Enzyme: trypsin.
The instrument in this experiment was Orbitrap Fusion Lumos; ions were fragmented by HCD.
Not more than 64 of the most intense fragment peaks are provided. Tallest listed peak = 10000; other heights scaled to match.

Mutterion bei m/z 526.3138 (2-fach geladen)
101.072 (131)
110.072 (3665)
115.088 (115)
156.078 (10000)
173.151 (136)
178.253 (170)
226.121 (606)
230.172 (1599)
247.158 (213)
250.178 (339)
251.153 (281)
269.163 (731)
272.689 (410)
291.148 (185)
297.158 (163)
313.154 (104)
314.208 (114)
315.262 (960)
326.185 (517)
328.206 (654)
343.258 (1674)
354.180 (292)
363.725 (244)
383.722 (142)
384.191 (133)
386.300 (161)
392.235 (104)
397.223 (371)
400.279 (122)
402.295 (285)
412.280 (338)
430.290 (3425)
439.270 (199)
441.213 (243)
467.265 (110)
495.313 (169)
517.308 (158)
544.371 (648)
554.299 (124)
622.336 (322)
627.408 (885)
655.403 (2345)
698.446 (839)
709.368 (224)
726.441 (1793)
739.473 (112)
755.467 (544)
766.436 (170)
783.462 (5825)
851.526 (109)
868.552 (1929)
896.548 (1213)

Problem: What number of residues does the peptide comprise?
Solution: Length: 8 residues.

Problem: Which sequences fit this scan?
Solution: (+229.16)-ISPQAGLH 0.99

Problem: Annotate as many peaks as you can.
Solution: {"156.078": "y(1)", "783.462": "b(6)", "110.072": "imm(H)", "430.290": "b(2)", "655.403": "b(4)", "868.552": "a(7)", "726.441": "b(5)", "343.258": "b(1)", "230.172": "whole tag", "896.548": "b(7)", "315.262": "a(1)", "627.408": "a(4)", "698.446": "a(5)", "269.163": "y(2)", "226.121": "PQ internal", "755.467": "a(6)", "326.185": "y(3)", "397.223": "y(4)", "412.280": "b(2)-H2O", "622.336": "y(6)", "354.180": "PQAG internal", "402.295": "a(2)", "251.153": "y(2)-H2O", "709.368": "y(7)", "766.436": "b(6)-NH3", "297.158": "PQA internal", "517.308": "parent-H2O 2+", "384.191": "SPQA internal", "101.072": "imm(Q)", "467.265": "PQAGL internal", "313.154": "SPQ internal"}

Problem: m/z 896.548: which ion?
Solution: For m/z 896.548, the assignment is b(7): the first 7 residues (ISPQAGL), charge 1+.